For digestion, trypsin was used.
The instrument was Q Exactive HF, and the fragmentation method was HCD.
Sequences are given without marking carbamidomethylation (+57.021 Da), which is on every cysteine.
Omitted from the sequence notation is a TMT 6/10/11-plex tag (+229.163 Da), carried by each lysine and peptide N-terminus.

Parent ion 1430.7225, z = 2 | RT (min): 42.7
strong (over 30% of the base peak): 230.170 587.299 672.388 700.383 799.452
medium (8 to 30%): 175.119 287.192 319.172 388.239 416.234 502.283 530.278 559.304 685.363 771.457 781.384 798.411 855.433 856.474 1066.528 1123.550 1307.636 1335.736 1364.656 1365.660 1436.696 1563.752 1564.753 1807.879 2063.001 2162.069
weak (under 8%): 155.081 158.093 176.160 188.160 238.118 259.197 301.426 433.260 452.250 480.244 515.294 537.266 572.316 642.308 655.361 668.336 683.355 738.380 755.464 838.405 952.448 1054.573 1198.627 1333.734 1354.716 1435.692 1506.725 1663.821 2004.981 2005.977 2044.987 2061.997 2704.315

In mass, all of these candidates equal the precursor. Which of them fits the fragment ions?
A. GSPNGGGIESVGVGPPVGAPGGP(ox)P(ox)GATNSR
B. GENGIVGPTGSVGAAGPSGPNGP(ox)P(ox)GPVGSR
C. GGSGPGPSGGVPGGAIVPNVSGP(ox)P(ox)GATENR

Answer: B

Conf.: 90%
Peaks accounted for: int. GP = 155.081, y1-NH3 = 158.093, y1 = 175.119, cleaved tag = 230.170, a1 = 259.197, b1 = 287.192, y3 = 319.172, a2 = 388.239, b2 = 416.234, int. P(ox)P(ox)GPV = 480.244, a3 = 502.283, y5 = 515.294, b3 = 530.278, int. P(ox)P(ox)GPVG = 537.266, a4 = 559.304, y6 = 572.316, b4 = 587.299, y7-NH3 = 668.336, a5 = 672.388, b5-NH3 = 683.355, y7 = 685.363, b5 = 700.383, a6 = 771.457, y8-NH3 = 781.384, y8 = 798.411, b6 = 799.452, y9-NH3 = 838.405, y9 = 855.433, b7 = 856.474, y10-NH3 = 952.448, b9 = 1054.573, y11 = 1066.528, y12 = 1123.550, b11 = 1198.627, y14 = 1307.636, b13 = 1354.716, y15 = 1364.656, y15 iso1 = 1365.660, y16 = 1435.692, y16 iso1 = 1436.696, y17 = 1506.725, y18 = 1563.752, y18 iso1 = 1564.753, y23 = 2004.981, y23 iso1 = 2005.977, y24 = 2061.997